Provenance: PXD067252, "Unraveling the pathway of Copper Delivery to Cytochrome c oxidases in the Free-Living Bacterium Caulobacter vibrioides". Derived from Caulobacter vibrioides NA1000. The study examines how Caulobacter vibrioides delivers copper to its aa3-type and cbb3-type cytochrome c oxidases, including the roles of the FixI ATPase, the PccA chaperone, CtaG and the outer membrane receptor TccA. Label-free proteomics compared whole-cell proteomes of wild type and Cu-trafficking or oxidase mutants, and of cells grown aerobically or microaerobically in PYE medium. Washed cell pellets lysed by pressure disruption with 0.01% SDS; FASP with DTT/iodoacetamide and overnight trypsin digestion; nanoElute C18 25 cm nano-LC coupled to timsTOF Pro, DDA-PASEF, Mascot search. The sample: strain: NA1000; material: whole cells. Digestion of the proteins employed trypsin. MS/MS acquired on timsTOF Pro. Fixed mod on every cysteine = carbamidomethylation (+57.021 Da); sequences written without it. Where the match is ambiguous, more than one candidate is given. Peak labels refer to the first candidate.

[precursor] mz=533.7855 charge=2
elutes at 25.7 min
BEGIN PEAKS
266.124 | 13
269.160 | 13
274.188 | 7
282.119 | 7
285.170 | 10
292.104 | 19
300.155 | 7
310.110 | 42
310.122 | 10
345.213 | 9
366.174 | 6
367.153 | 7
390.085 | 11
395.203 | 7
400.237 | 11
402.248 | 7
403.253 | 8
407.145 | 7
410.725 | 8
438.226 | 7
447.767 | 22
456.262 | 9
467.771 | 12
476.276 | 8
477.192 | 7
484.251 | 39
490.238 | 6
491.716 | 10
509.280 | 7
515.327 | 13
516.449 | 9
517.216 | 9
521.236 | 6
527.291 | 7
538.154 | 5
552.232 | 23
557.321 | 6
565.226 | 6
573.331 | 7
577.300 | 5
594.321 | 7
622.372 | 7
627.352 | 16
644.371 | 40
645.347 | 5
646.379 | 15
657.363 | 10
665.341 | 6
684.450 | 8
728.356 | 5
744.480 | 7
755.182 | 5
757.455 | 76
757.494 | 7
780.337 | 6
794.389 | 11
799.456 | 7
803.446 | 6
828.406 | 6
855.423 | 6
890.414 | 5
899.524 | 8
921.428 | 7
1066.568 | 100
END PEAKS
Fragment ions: 1066.57 is parent, 757.46 is y6, 310.11 is b3, 644.37 is y5, 552.23 is b5, 447.77 is y7^2+, 292.10 is b3-H2O, 627.35 is y5-NH3, 515.33 is y4, 476.28 is y8^2+, 282.12 is a3, 527.29 is int ELQR, 274.19 is y2, 402.25 is y3
Call: DGHLELQRV
How sure: confident, 99%
Next best: none in contention
Modifications: none
Elemental formula: C45H75N15O15
Error: -0.2 ppm
Backbone bonds with an ion: 7 of 8
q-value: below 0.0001
Protein: Lipoprotein-releasing system ATP-binding protein LolD 2 (lolD2, Q9A6Z7)
Residues: 220-228
Organism: Caulobacter vibrioides
Precursor neutral mass: 1065.556 Da